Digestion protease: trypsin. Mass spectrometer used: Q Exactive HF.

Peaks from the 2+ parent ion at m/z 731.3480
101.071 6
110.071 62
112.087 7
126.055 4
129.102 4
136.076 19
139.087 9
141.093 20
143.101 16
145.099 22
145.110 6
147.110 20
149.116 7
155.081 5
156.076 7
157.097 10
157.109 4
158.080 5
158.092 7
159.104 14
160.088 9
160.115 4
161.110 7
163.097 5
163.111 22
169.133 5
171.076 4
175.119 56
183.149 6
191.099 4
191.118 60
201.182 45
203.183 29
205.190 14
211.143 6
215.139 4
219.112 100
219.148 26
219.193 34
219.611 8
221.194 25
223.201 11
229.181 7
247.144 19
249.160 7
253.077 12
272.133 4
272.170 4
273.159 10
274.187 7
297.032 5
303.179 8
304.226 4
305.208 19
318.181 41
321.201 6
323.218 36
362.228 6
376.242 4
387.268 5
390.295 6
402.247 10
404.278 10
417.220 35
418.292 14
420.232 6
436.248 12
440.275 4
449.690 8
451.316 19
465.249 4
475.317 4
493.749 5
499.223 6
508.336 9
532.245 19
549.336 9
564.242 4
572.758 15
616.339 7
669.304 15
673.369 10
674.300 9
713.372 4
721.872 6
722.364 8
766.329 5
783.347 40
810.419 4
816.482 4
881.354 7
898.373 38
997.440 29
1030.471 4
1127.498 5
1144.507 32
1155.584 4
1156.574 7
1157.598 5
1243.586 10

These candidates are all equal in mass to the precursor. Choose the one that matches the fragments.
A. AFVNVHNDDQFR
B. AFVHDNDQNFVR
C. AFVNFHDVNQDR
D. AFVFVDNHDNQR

It is D, AFVFVDNHDNQR. Matched b and y ions stand at 7 for A, 7 for B, 8 for C and 16 for D.

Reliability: 0.99
Fragment assignments:
immonium Q 101.07
immonium H 110.07
immonium R-NH3 112.09
y1-H2O 157.11
y1-NH3 158.09
y1 175.12
a2 191.12
b2 219.11
internal FV-CO 219.15
internal FV 247.14
y2 303.18
b3 318.18
y3 417.22
y7 2+ 449.69
b4 465.25
y8 2+ 499.22
y4 532.25
y9-NH3 2+ 564.24
y9 2+ 572.76
y5 669.30
y6 783.35
y7-NH3 881.35
y7 898.37
y8 997.44
y9 1144.51
y10 1243.59